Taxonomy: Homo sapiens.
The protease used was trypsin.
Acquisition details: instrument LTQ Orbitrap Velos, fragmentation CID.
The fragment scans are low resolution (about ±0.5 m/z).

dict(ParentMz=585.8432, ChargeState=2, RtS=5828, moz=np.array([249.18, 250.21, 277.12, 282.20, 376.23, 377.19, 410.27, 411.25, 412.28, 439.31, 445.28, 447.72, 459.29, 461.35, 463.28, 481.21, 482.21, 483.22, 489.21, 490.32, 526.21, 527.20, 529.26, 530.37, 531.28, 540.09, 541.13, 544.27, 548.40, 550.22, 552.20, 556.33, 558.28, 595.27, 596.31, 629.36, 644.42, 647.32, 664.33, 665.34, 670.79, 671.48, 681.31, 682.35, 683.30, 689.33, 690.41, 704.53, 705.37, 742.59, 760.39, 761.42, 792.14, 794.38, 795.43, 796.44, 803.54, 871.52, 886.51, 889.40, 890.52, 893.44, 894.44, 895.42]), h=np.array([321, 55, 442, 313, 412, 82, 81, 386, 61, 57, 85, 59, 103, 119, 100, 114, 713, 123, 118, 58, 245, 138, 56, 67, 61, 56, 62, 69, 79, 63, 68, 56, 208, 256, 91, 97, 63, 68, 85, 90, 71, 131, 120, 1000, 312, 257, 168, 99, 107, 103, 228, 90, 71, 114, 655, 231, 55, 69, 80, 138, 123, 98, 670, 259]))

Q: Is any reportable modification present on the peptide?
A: Yes, the peptide bears a heavy SILAC label on R10.

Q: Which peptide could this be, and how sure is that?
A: IYVISLAEPR(+10), probability 0.99

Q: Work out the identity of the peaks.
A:
m/z 249.18: a2
m/z 277.12: b2
m/z 282.20: y2
m/z 376.23: b3
m/z 377.19: b3 M+1
m/z 411.25: y3
m/z 412.28: y3 M+1
m/z 447.72: y8²⁺
m/z 461.35: a4
m/z 482.21: y4
m/z 483.22: y4 M+1
m/z 489.21: b4
m/z 529.26: y9²⁺
m/z 548.40: a5
m/z 558.28: b5-H2O
m/z 595.27: y5
m/z 596.31: y5 M+1
m/z 664.33: y6-H2O
m/z 665.34: y6-NH3
m/z 682.35: y6
m/z 683.30: y6 M+1
m/z 689.33: b6
m/z 760.39: b7
m/z 761.42: b7 M+1
m/z 795.43: y7
m/z 796.44: y7 M+1
m/z 871.52: b8-H2O
m/z 889.40: b8
m/z 894.44: y8
m/z 895.42: y8 M+1

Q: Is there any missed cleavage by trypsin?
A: No, none.

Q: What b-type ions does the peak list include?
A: b2, b3, b4, b6, b7 and b8.